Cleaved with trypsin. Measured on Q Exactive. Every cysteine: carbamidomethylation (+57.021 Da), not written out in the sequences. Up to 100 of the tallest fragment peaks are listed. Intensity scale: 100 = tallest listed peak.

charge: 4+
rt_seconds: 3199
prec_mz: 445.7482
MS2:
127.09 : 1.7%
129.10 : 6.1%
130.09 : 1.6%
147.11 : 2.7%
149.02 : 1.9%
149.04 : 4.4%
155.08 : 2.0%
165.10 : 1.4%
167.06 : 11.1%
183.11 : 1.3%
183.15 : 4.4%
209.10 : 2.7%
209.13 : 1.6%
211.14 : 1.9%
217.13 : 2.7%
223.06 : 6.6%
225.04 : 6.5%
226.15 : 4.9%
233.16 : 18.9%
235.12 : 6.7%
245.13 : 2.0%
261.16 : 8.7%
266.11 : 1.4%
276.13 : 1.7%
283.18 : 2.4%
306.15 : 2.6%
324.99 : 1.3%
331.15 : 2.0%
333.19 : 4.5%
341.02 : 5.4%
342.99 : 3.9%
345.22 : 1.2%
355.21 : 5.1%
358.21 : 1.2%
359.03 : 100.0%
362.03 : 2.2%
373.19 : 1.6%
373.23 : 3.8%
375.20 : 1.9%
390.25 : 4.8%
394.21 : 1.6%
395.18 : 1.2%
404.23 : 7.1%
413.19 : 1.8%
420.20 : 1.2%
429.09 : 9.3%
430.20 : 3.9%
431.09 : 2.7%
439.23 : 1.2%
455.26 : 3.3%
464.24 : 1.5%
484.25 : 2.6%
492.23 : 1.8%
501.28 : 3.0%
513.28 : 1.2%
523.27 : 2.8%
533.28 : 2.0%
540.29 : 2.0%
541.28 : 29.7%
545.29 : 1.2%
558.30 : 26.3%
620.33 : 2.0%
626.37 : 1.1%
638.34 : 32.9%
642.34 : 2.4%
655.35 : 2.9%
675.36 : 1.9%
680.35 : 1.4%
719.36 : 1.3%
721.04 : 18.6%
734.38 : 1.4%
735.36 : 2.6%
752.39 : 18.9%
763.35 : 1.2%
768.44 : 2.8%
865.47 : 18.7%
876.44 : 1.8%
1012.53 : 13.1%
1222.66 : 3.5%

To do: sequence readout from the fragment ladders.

For precursor m/z 445.7482 and charge 4+: neutral mass 1778.964 Da.

In the y series, reading runs from the C-terminus and begins at water plus a proton (19.018):
y1 147.11: +128.09 = K
y2 333.19: +186.08 = W
y3 404.23: +71.04 = A
y5 638.34: +234.11 = possibly A + Y, or F + S, or H + P (order not shown)
y6 752.39: +114.05 = N
y7 865.47: +113.08 = L/I
y8 1012.53: +147.06 = F
From the final y ion to the full peptide (MH+): 767.44 = a stretch that the mass alone does not identify

b-ion series, N-terminus onward, starting at 1.007 (a proton):
b2 226.15: +225.14 = possibly K + P (order not shown)
b3 373.23: +147.08 = F
b4 501.28: +128.05 = Q
b5 558.30: +57.02 = G
b6 655.35: +97.05 = P
b7 768.44: +113.09 = L/I

So far the sequence reads <225.14>FQGPLFLN<234.11>AWK, with masses in place of the unread parts. L stands for leucine or isoleucine, which have the same mass.

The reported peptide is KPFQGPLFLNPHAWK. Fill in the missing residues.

Gap 225.14 -> KP (225.148)
Gap 234.11 -> PH (234.112)
Its calculated mass is 1778.962 Da, and the precursor gives 1778.964.

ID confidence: near certain
Marked peaks:
| m/z | ion |
|---|---|
| 638.34 | y5+ |
| 558.30 | b5+ |
| 233.16 | int. LF-CO |
| 752.39 | y6+ |
| 865.47 | y7+ |
| 1012.53 | y8+ |
| 261.16 | int. LF |
| 404.23 | y3+ |
| 235.12 | int. PH |
| 129.10 | y1-H2O+ |
| 355.21 | b3-H2O+ |
| 226.15 | b2+ |
| 333.19 | y2+ |
| 183.15 | int. PL-CO |
| 373.23 | b3+ |
| 501.28 | b4+ |
| 655.35 | b6+ |
| 768.44 | b7+ |
| 147.11 | y1+ |
| 209.10 | int. HA |
| 217.13 | int. PF-CO |
| 306.15 | int. PHA |
| 484.25 | b4-NH3+ |
| 735.36 | y6-NH3+ |
| 540.29 | b5-H2O+ |
| 155.08 | int. GP |
| 245.13 | int. PF |
| 211.14 | int. PL |
| 375.20 | int. FLN |
| 492.23 | int. PHAW |
| 276.13 | int. FQ |
| 127.09 | int. GP-CO |
| 373.19 | int. PFQ |
| 209.13 | b2-NH3+ |
| 130.09 | y1-NH3+ |
| 420.20 | int. NPHA |
| 345.22 | a3+ |
| 395.18 | int. HAW |
| 358.21 | int. PLF |
| 545.29 | b14+++ |